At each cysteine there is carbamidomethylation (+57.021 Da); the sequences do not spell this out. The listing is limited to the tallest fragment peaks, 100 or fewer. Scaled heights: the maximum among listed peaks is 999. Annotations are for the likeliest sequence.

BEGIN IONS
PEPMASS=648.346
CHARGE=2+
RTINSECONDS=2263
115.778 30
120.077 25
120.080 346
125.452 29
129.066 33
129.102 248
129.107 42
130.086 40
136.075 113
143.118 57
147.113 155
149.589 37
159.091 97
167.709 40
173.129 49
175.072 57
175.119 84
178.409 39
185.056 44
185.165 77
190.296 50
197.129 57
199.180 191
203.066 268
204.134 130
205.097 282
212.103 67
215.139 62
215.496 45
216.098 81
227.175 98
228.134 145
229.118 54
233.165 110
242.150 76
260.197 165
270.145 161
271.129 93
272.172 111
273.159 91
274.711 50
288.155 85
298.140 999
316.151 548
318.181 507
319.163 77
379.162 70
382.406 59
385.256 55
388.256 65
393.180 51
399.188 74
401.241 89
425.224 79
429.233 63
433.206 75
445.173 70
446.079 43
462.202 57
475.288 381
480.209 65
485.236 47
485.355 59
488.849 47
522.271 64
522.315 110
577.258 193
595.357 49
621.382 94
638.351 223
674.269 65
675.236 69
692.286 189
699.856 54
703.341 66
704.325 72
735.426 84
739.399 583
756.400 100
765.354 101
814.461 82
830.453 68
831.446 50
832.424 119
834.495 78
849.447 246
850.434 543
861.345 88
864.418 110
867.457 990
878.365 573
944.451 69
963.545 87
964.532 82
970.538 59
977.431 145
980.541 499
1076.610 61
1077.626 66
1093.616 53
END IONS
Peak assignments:
147.113 y1
260.197 y2
388.256 y3
475.288 y4
638.351 y5
739.399 y6
867.457 y7
980.541 y8
1093.616 y9
203.066 b2
316.151 b3
429.233 b4
129.102 y1-H2O
130.086 y1-NH3
849.447 y7-H2O
850.434 y7-NH3
425.224 y7-H2O²⁺
185.056 b2-H2O
298.140 b3-H2O
175.072 a2
288.155 a3
401.241 a4
199.180 internal-LI-CO
216.098 internal-SQ
227.175 internal-LI
242.150 internal-IQ
379.162 internal-YSQ
393.180 internal-QTY
480.209 internal-QTYS
136.075 imm Y
Likeliest peptide: N(deam)SLIQTYSQIK (prob. 0.98)
Modifications: deamidation on N1 | Elemental formula: C57H94N14O20 | Calculated monoisotopic mass: 1294.6769 Da | Explained intensity: 52% | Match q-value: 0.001 | Organism: Flavobacterium johnsoniae | Neutral mass: 1294.677 Da | Order taken from the database: N1-S2

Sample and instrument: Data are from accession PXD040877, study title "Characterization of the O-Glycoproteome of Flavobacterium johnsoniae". organism=Flavobacterium johnsoniae UW101. Conditions of this sample: strain: UW101; extract: SDS-PAGE gel bands, trypsin digest. The enzyme used for digestion was trypsin. Instrument for these spectra: Orbitrap Fusion Lumos.